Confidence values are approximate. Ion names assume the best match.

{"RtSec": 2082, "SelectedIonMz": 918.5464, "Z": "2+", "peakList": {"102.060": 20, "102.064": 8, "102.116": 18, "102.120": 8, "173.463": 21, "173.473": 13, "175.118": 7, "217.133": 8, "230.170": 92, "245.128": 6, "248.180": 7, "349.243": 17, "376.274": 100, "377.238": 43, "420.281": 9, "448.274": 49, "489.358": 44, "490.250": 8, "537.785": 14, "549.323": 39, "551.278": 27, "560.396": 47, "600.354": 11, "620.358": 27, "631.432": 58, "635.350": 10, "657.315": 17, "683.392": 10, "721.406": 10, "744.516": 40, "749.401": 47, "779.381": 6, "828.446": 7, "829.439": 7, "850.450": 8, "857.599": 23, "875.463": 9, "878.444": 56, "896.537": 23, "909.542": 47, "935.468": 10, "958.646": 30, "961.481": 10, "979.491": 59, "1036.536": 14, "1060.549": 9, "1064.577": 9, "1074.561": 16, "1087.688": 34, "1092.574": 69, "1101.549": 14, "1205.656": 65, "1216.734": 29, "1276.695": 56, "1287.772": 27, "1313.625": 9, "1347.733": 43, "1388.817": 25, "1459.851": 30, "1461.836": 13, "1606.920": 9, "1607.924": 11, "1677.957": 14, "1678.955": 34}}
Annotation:
376.274	y_1 +K[TMT6plex]
489.358	y_2 +I
560.396	y_3 +A
631.432	y_4 +A
744.516	y_5 +L
857.599	y_6 +L
958.646	y_7 +T
1087.688	y_8 +E
1216.734	y_9 +E
1287.772	y_10 +A
1388.817	y_11 +T
1459.851	y_12 +A
377.238	b_1 +[TMT6plex]-F
448.274	b_2 +A
549.323	b_3 +T
620.358	b_4 +A
749.401	b_5 +E
878.444	b_6 +E
979.491	b_7 +T
1092.574	b_8 +L
1205.656	b_9 +L
1276.695	b_10 +A
1347.733	b_11 +A
600.354	y_9-NH3++
961.481	b_7-H2O
1074.561	b_8-H2O
349.243	a_1
420.281	a_2
721.406	a_5
850.450	a_6
1064.577	a_8
909.542	parent-H2O++
230.170	cleaved tag
Matches:
- [TMT6plex]-FATAEETLLAAIK[TMT6plex], firm
Modified residues: a TMT 6/10/11-plex tag on the N-terminus and a TMT 6/10/11-plex tag on K13; Chemical formula: C79[13C]8H144N16[15N]2O24; Monoisotopic mass: 1835.0810 Da; Precursor mass error: -1.5 ppm; Protein match: ADP-ribosylation factor GTPase-activating protein (CTHT_0054320, G0SBP6); Protein positions: 871-883; Protein's organism: Chaetomium thermophilum

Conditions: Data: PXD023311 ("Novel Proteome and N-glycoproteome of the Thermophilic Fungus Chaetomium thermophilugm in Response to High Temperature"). Organism: Thermochaetoides thermophila. The sample: strain: CGMCC 3.17990; material: mycelium; medium: CCM medium; time: 3 days growth; temperature: 30, 50 and 55 °C mixed in one TMT set; fraction: 9. Digest: trypsin. Acquisition: HCD on Q Exactive Plus.